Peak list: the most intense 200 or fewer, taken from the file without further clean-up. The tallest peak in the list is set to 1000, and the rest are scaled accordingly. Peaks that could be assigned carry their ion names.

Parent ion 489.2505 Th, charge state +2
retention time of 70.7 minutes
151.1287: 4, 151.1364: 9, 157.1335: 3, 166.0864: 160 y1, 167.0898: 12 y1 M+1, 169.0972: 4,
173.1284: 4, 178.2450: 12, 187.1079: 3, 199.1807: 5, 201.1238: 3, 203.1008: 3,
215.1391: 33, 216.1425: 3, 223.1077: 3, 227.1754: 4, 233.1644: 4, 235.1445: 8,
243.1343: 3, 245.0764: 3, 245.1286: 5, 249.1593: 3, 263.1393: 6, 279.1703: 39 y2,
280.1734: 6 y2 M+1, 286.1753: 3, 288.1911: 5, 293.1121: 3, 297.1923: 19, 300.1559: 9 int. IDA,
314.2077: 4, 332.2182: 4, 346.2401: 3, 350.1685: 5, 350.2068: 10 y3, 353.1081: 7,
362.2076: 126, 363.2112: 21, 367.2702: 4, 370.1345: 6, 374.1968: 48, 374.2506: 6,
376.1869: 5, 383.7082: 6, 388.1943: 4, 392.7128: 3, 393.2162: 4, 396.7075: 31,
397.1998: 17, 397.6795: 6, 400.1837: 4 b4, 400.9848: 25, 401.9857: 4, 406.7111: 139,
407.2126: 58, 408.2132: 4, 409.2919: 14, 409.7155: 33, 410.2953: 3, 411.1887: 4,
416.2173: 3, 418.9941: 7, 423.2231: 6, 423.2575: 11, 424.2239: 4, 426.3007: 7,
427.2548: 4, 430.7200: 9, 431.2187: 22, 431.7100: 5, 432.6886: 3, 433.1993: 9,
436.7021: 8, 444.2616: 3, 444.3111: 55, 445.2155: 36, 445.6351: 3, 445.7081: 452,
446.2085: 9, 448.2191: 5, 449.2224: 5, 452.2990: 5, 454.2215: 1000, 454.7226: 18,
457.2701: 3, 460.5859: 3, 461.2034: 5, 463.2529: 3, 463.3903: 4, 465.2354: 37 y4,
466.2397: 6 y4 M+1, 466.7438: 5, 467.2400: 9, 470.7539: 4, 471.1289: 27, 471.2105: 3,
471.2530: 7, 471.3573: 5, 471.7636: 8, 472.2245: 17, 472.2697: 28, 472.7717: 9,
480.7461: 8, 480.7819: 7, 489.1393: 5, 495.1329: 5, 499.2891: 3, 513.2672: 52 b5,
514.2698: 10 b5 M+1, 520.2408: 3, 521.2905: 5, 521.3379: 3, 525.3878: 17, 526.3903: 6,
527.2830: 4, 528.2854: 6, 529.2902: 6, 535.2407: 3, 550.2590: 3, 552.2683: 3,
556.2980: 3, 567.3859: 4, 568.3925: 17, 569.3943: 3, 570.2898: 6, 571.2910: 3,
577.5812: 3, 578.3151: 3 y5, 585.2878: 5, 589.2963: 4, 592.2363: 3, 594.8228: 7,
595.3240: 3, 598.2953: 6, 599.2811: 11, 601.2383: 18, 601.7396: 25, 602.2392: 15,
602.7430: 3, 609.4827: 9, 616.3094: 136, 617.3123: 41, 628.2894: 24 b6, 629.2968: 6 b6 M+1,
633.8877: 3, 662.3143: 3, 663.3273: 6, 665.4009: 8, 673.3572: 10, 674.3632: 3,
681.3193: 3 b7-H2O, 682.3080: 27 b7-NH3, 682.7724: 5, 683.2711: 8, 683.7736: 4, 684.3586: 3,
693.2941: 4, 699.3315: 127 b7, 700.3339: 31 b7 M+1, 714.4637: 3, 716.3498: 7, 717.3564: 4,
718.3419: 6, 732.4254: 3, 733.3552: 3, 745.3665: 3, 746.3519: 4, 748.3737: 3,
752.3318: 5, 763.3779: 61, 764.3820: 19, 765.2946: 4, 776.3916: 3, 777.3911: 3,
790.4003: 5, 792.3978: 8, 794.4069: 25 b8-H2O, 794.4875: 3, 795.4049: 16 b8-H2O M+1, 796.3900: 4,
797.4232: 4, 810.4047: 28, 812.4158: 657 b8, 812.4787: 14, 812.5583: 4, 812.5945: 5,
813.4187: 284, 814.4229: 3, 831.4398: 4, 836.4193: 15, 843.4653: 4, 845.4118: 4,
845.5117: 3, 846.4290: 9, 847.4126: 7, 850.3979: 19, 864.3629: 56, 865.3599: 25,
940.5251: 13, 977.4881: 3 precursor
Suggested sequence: VQGDIDAIF
Confidence: probable
Alternatives: none
Modifications: none
Elemental formula: C44H68N10O15
Monoisotopic mass: 976.4866 Da
Error: -0.1 ppm
Backbone bonds with an ion: 5 of 8
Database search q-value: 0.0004
Protein match: Eukaryotic translation initiation factor 4H (EIF4H, Q15056)
Species: Homo sapiens
Order not shown by the fragments: V1-D4

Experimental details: In terms of species, the sample is from Homo sapiens. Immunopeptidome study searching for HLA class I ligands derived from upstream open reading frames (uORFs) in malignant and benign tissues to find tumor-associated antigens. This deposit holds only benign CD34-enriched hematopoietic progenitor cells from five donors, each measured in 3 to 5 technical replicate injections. Sample details: material: CD34-enriched hematopoietic progenitor cells from mobilized blood; clinical group: benign (no hematological malignancy); extract: HLA class I peptides (W6/32 immunoaffinity); method: nano-LC-MS/MS, Orbitrap Fusion Lumos, CID, positive. Proteolytic digestion was not part of the sample preparation. Fragmentation by CID.